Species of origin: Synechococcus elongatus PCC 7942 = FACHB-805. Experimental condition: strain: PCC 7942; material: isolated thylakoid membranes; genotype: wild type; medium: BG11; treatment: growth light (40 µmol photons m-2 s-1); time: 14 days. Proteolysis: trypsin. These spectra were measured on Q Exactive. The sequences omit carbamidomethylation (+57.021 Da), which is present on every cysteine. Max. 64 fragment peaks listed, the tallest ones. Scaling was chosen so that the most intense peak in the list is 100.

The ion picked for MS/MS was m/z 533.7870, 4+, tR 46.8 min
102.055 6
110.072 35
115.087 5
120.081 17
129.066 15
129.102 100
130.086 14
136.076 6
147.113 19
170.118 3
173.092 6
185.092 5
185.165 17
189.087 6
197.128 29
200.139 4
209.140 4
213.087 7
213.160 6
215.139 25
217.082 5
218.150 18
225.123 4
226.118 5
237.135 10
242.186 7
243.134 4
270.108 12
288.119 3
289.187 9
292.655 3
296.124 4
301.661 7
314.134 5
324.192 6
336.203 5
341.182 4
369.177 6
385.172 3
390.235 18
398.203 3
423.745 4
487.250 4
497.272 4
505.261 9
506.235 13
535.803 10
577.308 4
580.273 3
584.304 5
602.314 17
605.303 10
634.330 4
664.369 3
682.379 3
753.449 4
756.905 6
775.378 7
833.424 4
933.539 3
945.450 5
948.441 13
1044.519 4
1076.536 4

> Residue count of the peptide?
Its length is 20 residues.

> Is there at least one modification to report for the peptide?
None to report.

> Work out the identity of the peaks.
| m/z | ion |
|---|---|
| 129.102 | y1-H2O |
| 110.072 | Imm-H |
| 215.139 | a2 |
| 147.113 | y1 |
| 390.235 | y4 |
| 218.150 | y2 |
| 602.314 | y6 |
| 130.086 | y1-NH3 |
| 506.235 | int. PGDVH |
| 270.108 | int. PGD |
| 605.303 | int. PGDVHV |
| 535.803 | b10-H2O++ |
| 505.261 | y5 |
| 289.187 | y3 |
| 301.661 | y6++ |
| 775.378 | y15++ |
| 102.055 | a1 |
| 324.192 | b3-H2O |
| 756.905 | b14-H2O++ |
| 369.177 | int. PGDV |
| 584.304 | y6-H2O |
| 945.450 | y9 |
| 314.134 | int. PDT |
| 336.203 | int. VHV |
| 200.139 | y2-H2O |
| 1044.519 | y10 |
| 225.123 | b2-H2O |
| 243.134 | b2 |
| 296.124 | int. PDT-H2O |
| 487.250 | y5-H2O |
| 933.539 | b9-H2O |
| 288.119 | int. DTA |
| 385.172 | int. PDTA |
| 398.203 | int. KPGD |
| 292.655 | y6-H2O++ |

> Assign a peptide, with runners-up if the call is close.
1) EIVIKPGDVHVLDDPDTAAK, 0.99

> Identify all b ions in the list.
b2.

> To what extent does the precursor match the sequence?
The calculated m/z is 533.7863, so the error is +1.3 ppm.